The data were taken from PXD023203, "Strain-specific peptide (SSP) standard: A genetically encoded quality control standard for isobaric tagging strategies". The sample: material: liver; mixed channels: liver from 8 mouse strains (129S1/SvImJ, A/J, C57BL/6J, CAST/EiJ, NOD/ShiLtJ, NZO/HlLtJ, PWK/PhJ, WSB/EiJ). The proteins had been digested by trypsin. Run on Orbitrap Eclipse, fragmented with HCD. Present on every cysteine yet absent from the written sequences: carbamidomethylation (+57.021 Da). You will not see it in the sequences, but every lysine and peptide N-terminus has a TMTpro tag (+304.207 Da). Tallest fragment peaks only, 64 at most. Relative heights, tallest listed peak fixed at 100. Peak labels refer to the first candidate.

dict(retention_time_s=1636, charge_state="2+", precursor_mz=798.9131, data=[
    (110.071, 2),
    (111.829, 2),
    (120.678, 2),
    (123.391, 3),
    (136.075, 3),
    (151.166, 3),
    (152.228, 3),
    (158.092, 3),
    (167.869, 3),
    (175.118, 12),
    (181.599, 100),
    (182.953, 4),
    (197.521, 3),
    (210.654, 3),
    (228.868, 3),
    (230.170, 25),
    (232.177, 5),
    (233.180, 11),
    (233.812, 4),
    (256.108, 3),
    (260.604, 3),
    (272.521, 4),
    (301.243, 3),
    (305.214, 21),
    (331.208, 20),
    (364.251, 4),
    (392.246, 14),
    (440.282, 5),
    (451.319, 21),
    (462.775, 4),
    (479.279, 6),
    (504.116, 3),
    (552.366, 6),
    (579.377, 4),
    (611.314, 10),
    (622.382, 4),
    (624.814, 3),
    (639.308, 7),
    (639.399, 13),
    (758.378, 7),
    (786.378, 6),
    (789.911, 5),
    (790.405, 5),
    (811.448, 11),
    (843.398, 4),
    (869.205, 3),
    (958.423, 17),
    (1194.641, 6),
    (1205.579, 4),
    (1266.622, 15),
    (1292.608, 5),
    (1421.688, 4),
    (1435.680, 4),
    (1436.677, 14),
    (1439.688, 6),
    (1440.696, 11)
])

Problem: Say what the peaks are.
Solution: y1 = 451.319; y2 = 552.366; y3 = 639.399; y5 = 811.448; y8 = 1205.579; b1 = 392.246; b2 = 479.279; b3 = 639.308; b4 = 786.378; b5 = 843.398; b6 = 958.423; a1 = 364.251; a3 = 611.314; a4 = 758.378; precursor-H2O 2+ = 789.911; precursor-NH3 2+ = 790.405; intact tag = 305.214

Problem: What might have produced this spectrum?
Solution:
  SSCFGDSTK (99%)

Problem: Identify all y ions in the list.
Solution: y1, y2, y3, y5 and y8.

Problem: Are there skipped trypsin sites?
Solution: It has none.

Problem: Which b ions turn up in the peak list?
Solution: b1, b2, b3, b4, b5 and b6.

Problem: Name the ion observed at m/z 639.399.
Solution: The ion y3 accounts for m/z 639.399: the last 3 residues (STK), charge 1+.